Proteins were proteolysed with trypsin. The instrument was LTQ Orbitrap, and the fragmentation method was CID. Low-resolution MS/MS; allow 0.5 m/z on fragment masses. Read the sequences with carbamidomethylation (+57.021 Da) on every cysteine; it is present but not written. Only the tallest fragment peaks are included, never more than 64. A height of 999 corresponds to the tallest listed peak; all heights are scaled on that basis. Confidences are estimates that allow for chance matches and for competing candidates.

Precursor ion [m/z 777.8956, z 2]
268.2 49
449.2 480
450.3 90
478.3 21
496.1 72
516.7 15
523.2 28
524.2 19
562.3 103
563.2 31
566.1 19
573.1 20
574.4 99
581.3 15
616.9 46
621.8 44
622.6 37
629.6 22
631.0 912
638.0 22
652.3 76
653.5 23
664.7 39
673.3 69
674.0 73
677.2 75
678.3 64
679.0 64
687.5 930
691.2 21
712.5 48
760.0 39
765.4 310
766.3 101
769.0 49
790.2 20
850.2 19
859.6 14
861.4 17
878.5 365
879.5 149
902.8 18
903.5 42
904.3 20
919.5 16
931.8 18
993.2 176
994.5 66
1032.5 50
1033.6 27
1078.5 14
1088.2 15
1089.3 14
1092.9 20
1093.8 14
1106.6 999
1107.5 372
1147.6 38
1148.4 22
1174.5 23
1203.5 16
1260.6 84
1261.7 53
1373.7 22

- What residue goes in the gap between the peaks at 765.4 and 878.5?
  Subtraction gives 113.1, which matches the residue mass of leucine or isoleucine (L/I) (113.1).

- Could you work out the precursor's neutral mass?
  Multiplying (m/z − 1.00728) by 2 gives a neutral mass of 1553.777 Da.

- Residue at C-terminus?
  The residue is tyrosine (Y).

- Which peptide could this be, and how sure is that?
  GHNDVEIIDLPGIY
Certainty: 0.99

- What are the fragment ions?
  449.2	y4
562.3	y5
677.2	y6
903.5	y8
1032.5	y9
523.2	b5
652.3	b6
765.4	b7
878.5	b8
1106.6	b10
1260.6	b12
631.0	b12++
1373.7	b13
687.5	b13++
861.4	b8-NH3
769.0	parent-H2O++
450.3	y4 isotope
563.2	y5 isotope
766.3	b7 isotope
879.5	b8 isotope
904.3	y8 isotope
1033.6	y9 isotope
1107.5	b10 isotope
1261.7	b12 isotope

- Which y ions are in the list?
  y4, y5, y6, y8 and y9.

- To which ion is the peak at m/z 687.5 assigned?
  mz=687.5; ion=b13++; description=the first 13 residues (GHNDVEIIDLPGI), charge 2+

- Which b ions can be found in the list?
  b5, b6, b7, b8, b10, b12 and b13.